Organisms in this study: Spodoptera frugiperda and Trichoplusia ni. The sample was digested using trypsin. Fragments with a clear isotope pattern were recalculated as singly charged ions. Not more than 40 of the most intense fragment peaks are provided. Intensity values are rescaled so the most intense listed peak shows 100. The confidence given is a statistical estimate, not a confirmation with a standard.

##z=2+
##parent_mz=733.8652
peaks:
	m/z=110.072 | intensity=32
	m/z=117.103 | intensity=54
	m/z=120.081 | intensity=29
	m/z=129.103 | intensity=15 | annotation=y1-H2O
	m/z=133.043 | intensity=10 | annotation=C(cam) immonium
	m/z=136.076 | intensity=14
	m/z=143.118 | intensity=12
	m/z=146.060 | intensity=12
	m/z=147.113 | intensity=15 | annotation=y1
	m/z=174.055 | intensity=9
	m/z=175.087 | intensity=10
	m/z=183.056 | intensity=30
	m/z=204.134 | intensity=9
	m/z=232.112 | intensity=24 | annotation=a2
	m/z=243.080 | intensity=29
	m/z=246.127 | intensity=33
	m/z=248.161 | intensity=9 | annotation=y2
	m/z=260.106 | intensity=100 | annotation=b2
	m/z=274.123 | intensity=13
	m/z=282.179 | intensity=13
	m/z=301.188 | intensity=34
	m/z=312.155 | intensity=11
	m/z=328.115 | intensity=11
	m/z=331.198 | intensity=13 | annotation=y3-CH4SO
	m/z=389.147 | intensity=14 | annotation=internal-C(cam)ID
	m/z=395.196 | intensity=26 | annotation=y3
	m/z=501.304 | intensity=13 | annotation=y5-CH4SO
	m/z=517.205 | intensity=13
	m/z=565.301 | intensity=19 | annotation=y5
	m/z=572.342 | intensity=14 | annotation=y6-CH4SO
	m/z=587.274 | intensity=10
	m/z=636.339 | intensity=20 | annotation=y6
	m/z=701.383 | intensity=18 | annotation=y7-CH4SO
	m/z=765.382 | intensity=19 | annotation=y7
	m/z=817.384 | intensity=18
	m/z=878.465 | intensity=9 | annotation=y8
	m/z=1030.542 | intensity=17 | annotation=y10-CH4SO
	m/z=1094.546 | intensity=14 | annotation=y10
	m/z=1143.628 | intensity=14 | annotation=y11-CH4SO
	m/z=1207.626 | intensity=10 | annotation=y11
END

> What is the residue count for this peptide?
It contains 13 residues.

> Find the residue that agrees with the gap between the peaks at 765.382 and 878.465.
Taking the difference yields 113.083, in agreement with leucine or isoleucine (L/I), residue mass 113.084.

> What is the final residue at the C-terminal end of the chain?
Lysine [K].

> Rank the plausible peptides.
VC(cam)IDTIEAGIM(ox)TK
Estimated confidence: 0.99

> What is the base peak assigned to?
The peak at m/z 260.106 belongs to b2, i.e. the first 2 residues (VC), charge 1+.